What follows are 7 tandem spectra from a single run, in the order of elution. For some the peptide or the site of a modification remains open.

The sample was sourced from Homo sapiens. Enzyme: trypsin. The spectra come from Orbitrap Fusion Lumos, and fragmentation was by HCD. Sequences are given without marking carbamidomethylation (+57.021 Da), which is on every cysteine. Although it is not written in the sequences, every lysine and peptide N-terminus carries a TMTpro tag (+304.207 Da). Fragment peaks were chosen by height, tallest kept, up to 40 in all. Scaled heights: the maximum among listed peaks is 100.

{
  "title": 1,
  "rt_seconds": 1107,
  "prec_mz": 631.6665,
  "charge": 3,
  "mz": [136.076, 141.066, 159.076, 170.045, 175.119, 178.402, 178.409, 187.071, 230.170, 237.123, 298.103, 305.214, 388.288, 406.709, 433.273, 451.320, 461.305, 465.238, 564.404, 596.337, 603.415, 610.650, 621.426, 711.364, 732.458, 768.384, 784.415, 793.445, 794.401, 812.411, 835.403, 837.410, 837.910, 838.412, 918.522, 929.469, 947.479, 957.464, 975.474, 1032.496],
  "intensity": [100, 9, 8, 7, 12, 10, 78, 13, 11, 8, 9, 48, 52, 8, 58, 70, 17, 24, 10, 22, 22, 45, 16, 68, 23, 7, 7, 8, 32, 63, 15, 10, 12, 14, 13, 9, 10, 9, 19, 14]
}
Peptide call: QYDTYGEE(-18.01)GLK, moderate or QYDTYGE(-18.01)EGLK, very low
The doubt is over which residue is modified.
Fragment annotation under the best match:
- 136.076: immonium Y
- 451.320: y(1)
- 711.364: b(3)
- 812.411: b(4)
- 433.273: b(1)
- 305.214: intact tag
- 794.401: b(4)-H2O
- 732.458: y(4)
- 603.415: y(3)-H2O
- 596.337: b(2)
- 975.474: b(5)
- 621.426: y(3)
- 1032.496: b(6)
- 187.071: int GE
- 918.522: y(6)
- 947.479: a(5)
- 564.404: y(2)
- 957.464: b(5)-H2O
- 298.103: int GEE(-18.01)
- 159.076: int GE-CO
- 784.415: a(4)

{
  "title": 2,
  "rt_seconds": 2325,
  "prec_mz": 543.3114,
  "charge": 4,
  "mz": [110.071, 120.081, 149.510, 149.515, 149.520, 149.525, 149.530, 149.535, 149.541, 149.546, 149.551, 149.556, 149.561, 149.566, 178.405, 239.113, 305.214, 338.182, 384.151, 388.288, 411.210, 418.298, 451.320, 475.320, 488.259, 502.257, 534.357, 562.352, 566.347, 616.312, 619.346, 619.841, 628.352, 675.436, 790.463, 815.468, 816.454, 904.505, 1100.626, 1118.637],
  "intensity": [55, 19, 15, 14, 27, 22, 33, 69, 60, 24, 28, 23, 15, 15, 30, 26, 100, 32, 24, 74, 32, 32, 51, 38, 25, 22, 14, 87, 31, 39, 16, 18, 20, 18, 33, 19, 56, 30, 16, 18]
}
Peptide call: IGSLDNITHVPGGGN(-17.03)K, moderate
Fragment annotation:
- 305.214: intact tag
- 562.352: b(3)
- 816.454: y(6)
- 110.071: immonium H
- 451.320: y(1)
- 475.320: b(2)
- 790.463: b(5)
- 418.298: b(1)
- 338.182: int THV
- 904.505: b(6)
- 628.352: b(9)++
- 1118.637: b(8)
- 619.841: b(9)-NH3++
- 675.436: b(4)
- 619.346: b(9)-H2O++
- 1100.626: b(8)-H2O
- 534.357: a(3)

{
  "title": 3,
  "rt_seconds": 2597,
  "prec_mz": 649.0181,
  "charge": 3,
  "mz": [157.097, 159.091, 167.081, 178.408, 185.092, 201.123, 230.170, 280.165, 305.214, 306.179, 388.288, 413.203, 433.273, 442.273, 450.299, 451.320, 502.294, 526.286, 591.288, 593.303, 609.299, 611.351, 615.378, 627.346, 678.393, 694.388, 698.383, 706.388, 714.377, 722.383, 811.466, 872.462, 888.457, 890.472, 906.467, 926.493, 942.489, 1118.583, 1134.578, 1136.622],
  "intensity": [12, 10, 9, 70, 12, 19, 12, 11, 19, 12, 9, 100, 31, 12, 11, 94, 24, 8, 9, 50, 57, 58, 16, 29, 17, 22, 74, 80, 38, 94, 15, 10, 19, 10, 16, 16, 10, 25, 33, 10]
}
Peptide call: QCLP(+15.99)SLDLSCK, moderate
Fragment annotation:
- 451.320: y(1)
- 706.388: b(3)
- 698.383: y(3)
- 611.351: y(2)
- 593.303: b(2)
- 1134.578: b(7)
- 433.273: b(1)
- 888.457: b(5)-H2O
- 305.214: intact tag
- 201.123: int SL
- 678.393: a(3)
- 906.467: b(5)
- 926.493: y(5)
- 811.466: y(4)
- 306.179: y(2)++

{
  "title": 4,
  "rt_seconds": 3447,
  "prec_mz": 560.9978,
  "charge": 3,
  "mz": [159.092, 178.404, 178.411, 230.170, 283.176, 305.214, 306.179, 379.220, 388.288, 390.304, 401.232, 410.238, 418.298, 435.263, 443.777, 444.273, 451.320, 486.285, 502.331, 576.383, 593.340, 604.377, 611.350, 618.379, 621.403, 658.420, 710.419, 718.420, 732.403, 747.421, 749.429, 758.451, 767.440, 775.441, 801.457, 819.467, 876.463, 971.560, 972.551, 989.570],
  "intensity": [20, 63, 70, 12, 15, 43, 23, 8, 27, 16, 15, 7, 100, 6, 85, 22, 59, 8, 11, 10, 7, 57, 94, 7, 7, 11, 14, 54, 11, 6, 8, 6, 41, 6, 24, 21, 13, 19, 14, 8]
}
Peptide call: LWNT(-18.01)LGVCK, moderate
Fragment annotation:
- 418.298: b(1)
- 611.350: y(2)
- 451.320: y(1)
- 604.377: b(2)
- 718.420: b(3)
- 305.214: intact tag
- 767.440: y(4)
- 801.457: b(4)
- 306.179: y(2)++
- 159.092: immonium W
- 971.560: b(6)
- 390.304: a(1)
- 710.419: y(3)
- 576.383: a(2)
- 749.429: y(4)-H2O
- 593.340: y(2)-H2O

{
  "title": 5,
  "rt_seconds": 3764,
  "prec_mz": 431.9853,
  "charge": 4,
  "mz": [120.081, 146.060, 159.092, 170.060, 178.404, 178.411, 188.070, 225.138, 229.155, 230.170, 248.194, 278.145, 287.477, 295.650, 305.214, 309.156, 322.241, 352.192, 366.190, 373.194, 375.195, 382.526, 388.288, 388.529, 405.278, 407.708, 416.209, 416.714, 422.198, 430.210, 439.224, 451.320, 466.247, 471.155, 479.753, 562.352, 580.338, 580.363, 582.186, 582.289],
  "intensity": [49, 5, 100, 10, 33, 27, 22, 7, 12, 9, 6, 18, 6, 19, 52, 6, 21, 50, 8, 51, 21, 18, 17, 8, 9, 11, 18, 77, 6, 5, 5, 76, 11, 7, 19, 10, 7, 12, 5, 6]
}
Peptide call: QFLEVWEK, carrying a calcium ion in place of two protons (+37.947 Da) at an undetermined site, very low
Fragment annotation:
- 159.092: immonium W
- 451.320: y(1)
- 305.214: intact tag
- 120.081: immonium F
- 580.363: y(2)
- 562.352: y(2)-H2O
- 405.278: a(1)
- 580.338: b(2)
- 582.186: int E(+37.95)VWE

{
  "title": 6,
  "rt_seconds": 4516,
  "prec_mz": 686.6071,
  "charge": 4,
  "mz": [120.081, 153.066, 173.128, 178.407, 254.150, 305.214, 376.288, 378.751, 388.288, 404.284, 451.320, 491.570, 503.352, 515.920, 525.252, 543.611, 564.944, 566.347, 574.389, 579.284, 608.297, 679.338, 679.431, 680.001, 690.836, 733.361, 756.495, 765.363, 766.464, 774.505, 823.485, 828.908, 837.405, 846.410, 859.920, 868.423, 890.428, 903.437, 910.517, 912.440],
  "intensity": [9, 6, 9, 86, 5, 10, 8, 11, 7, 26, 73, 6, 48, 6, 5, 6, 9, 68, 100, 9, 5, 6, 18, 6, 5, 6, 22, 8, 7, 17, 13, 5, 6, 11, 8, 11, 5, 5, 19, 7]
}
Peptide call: VVALSM(+15.99)SPVDDTFISGSLDK + a calcium ion in place of two protons (+37.947 Da) (site open), high
Fragment annotation:
- 574.389: b(3)
- 451.320: y(1)
- 566.347: y(2)
- 503.352: b(2)
- 404.284: b(1)
- 756.495: b(5)-H2O
- 910.517: y(6)
- 679.431: y(3)
- 774.505: b(5)
- 823.485: y(5)
- 868.423: y(13)++
- 305.214: intact tag
- 120.081: immonium F
- 376.288: a(1)
- 766.464: y(4)

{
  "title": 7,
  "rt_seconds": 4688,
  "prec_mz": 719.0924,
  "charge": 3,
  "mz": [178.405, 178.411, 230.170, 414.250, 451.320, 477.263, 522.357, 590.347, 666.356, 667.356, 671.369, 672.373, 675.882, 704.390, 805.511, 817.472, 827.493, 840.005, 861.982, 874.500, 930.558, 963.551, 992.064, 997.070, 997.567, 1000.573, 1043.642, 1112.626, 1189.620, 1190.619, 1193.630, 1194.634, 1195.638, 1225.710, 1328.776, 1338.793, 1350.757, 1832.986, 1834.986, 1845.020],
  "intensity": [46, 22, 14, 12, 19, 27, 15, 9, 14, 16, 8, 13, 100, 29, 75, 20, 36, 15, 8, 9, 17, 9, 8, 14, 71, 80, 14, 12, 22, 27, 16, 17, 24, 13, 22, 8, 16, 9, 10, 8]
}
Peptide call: GDINILLIGDPSVAK with a sodium ion in place of a proton (+21.982 Da); the site is not settled, high
Fragment annotation:
- 805.511: y(5)
- 704.390: b(4)
- 477.263: b(2)
- 817.472: b(5)
- 451.320: y(1)
- 930.558: b(6)
- 1350.757: b(10)
- 522.357: y(2)
- 840.005: y(13)++
- 1043.642: b(7)
- 1225.710: y(9)
- 1112.626: y(8)
- 590.347: b(3)
- 1338.793: y(10)